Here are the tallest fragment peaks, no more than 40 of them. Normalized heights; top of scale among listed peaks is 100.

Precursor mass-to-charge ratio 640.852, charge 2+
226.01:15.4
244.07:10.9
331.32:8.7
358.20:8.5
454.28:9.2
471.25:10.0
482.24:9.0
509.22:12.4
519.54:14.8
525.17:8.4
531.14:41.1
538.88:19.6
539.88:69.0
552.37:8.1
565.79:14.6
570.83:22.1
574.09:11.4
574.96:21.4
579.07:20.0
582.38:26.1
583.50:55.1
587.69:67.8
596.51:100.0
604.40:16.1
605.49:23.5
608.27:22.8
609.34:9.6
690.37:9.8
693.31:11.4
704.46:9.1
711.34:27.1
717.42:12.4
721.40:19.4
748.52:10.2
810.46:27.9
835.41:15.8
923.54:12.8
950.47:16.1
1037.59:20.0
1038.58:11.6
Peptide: DKNLVENHKLA
Confidence in the match: 0.99
PTMs: none | Molecular formula: C55H93N17O18 | Calculated mass: 1279.6884 Da | Bond coverage: 9 of 10 | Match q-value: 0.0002 | Source protein: Probable phosphoribomutase (SPCC1840.05c, O74478) | Organism: Schizosaccharomyces pombe | Neutral mass: 1279.689 Da
Matched peaks:
ion	m/z
y3	331.32
y5	582.38
y6	711.34
y7	810.46
y8	923.54
y9	1037.59
y9^2	519.54
y10^2	583.50
b2	244.07
b3	358.20
b4	471.25
b8	950.47
b9^2	539.88
b10^2	596.51
b4-17	454.28
b5-18	552.37
y9+i	1038.58

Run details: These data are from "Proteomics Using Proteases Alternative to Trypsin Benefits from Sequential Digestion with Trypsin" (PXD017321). The sample comes from Schizosaccharomyces pombe OY26. The sample: strain: oy26; material: whole cell lysate; extract: in-gel digest with AspN. Protein cleavage by Asp-N. Instrument: LTQ Orbitrap Elite (fragmentation by CID). MS2 resolution: low (0.5 m/z tolerance).